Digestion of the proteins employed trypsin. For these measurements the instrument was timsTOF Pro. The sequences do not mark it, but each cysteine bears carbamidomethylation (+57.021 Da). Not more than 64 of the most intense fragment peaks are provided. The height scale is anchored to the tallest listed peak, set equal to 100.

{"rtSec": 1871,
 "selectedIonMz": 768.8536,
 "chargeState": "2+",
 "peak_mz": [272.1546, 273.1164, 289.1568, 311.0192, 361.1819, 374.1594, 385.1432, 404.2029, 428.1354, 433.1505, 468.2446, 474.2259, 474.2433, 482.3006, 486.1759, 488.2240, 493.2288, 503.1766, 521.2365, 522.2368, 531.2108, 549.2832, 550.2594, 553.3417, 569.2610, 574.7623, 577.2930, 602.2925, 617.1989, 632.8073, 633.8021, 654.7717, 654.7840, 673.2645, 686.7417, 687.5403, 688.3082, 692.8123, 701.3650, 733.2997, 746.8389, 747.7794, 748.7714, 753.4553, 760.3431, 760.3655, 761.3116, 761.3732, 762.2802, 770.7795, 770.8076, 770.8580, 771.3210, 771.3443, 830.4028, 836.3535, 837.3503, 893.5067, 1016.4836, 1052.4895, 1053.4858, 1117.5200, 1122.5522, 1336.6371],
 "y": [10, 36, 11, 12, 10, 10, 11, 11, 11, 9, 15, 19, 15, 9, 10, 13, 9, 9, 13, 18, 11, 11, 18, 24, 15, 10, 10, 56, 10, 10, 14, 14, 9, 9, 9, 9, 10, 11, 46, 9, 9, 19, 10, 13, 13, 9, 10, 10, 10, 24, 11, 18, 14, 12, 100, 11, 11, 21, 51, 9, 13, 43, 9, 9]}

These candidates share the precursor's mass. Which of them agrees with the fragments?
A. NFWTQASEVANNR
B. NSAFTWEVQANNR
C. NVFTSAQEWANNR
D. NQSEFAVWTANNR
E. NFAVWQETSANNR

Choice B, NSAFTWEVQANNR. Count the b and y ions that match: 2 for A, 11 for B, 3 for C, 3 for D and 2 for E.

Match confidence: 0.99
Marked peaks:
273.1164 → b3
289.1568 → y2
474.2433 → y4
521.2365 → b5
550.2594 → y9-H2O++
602.2925 → y5
632.8073 → y10++
701.3650 → y6
760.3431 → p-NH3++
830.4028 → y7
836.3535 → b7
837.3503 → b7 isotope
1016.4836 → y8
1117.5200 → y9